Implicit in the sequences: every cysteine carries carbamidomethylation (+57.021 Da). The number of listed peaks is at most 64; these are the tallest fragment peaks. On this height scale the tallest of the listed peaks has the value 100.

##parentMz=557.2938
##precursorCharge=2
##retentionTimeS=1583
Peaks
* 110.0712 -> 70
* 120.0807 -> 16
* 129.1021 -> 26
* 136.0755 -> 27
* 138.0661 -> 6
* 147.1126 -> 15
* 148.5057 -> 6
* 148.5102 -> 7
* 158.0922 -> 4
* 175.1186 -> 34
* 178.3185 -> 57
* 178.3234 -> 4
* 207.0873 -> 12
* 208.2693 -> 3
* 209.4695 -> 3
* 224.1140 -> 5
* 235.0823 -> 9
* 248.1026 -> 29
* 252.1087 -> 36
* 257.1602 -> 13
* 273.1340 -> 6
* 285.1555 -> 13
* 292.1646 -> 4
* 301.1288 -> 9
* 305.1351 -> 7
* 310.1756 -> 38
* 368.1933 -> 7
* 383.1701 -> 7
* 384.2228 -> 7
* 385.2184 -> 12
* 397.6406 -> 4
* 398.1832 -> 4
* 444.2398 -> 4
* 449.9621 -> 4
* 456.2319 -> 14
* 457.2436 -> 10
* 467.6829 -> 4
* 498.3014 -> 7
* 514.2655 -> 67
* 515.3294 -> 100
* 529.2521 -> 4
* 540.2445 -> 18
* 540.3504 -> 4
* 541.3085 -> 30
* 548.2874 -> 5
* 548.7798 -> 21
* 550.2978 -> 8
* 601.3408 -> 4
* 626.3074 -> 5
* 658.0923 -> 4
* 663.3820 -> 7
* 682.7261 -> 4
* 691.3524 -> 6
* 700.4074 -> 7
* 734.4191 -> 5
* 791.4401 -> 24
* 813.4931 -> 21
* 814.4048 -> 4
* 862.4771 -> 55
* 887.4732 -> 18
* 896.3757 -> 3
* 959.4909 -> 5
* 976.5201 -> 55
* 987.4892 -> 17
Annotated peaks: 110.0712 -> immonium H; 120.0807 -> immonium F; 158.0922 -> y1-NH3; 175.1186 -> y1; 224.1140 -> a2; 235.0823 -> b2-NH3; 252.1087 -> b2; 305.1351 -> b3-H2O; 385.2184 -> y3-H2O; 548.2874 -> p-H2O++; 548.7798 -> p-NH3++; 550.2978 -> y4; 663.3820 -> y5; 734.4191 -> y6; 791.4401 -> y7; 862.4771 -> y8; 959.4909 -> y9-NH3; 976.5201 -> y9
Candidates:
1) HNAGALFVER: 99%
Modifications: none; Chemical formula: C49H76N16O14; Mass error: +0.3 ppm; Intensity explained: 36%; Bonds covered: 7 of 9; Neutral mass: 1112.573 Da

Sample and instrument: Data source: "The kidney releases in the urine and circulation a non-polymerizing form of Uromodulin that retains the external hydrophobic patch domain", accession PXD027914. The sample: organism: Homo sapiens; method: Orbitrap Fusion Lumos, trypsin digest, EThcD. Proteins were digested with trypsin. Peptides were fragmented with HCD.